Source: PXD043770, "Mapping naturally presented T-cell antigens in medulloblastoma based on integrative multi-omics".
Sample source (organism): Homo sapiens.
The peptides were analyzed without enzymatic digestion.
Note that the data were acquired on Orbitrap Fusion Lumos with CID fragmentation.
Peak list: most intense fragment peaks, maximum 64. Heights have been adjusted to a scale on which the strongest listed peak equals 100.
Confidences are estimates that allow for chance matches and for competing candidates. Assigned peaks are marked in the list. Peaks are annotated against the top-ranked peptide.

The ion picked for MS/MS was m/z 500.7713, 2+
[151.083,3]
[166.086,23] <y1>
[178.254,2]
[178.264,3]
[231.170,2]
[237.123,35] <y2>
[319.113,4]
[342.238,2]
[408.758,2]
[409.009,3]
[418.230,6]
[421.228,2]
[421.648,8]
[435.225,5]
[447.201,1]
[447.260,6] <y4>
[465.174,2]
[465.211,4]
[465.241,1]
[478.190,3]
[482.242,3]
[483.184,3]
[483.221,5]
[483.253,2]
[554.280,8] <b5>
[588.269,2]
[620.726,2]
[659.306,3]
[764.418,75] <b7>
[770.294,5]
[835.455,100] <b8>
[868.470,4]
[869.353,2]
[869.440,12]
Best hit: VPVEEPIAF 0.90
Modifications: none
Elemental formula: C48H73N9O14
Calculated monoisotopic mass: 999.5277 Da
Precursor error: +0.3 ppm
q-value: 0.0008
Taxon: Homo sapiens
Neutral mass: 999.528 Da
Likely also present: TPEIM[+15.9949]APIL, 2+, precursor 500.77. Ions: 342.238 -> y3; 588.269 -> b5; 659.306 -> b6; 869.440 -> b8